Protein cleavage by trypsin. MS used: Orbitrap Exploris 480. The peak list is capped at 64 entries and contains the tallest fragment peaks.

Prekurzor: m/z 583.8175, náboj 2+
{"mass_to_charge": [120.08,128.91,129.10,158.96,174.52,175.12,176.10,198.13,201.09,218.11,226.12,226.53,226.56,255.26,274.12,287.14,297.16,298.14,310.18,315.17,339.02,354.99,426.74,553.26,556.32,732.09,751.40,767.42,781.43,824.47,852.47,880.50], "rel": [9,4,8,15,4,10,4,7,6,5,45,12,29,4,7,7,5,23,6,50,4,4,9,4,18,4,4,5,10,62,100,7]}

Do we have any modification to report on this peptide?
No reportable modification.

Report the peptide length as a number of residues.
Length: 12 residues.

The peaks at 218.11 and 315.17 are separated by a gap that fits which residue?
A difference of 97.06 is observed; it matches proline (P), residue mass 97.05.

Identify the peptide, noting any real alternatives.
TGQLRPAGAPQA
How sure: 99%

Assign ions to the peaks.
* 852.47 = b9
* 824.47 = a9
* 315.17 = y3
* 226.12 = internal PQ
* 298.14 = y3-NH3
* 556.32 = b5
* 781.43 = b8
* 426.74 = b9(2+)
* 287.14 = b3
* 198.13 = internal PQ-CO
* 880.50 = y9
* 201.09 = y2-NH3
* 218.11 = y2
* 767.42 = y8
* 297.16 = y3-H2O

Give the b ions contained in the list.
b3, b5, b8 and b9.

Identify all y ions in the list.
y2, y3, y8 and y9.